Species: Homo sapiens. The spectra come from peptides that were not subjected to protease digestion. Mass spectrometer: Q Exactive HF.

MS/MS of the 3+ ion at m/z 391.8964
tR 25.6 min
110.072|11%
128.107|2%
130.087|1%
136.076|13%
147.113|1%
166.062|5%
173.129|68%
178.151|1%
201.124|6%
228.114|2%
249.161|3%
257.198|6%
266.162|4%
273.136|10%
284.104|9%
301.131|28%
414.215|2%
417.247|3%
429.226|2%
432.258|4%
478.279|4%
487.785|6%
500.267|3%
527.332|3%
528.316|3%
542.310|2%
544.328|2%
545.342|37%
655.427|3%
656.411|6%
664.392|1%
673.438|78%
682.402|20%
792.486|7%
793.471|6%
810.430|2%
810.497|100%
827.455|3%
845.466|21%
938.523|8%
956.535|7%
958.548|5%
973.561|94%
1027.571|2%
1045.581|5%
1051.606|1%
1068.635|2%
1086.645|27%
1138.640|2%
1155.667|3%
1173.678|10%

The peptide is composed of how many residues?
It has 9 residues.

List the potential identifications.
1) SLYHKLREK (99%)

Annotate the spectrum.
- H immonium, 110.072
- y1-NH3, 130.087
- Y immonium, 136.076
- y1, 147.113
- a2, 173.129
- b2, 201.124
- internal HK, 266.162
- internal YH-CO, 273.136
- internal YH, 301.131
- internal LYH, 414.215
- internal YHK, 429.226
- y3, 432.258
- y7-H2O++, 478.279
- y4-H2O, 527.332
- y4-NH3, 528.316
- internal LYHK, 542.310
- y4, 545.342
- y5-H2O, 655.427
- y5-NH3, 656.411
- y5, 673.438
- y6-H2O, 792.486
- y6-NH3, 793.471
- y6, 810.497
- y7-NH3, 956.535
- y7, 973.561
- b8, 1027.571
- y8-H2O, 1068.635
- y8, 1086.645
- prec, 1173.678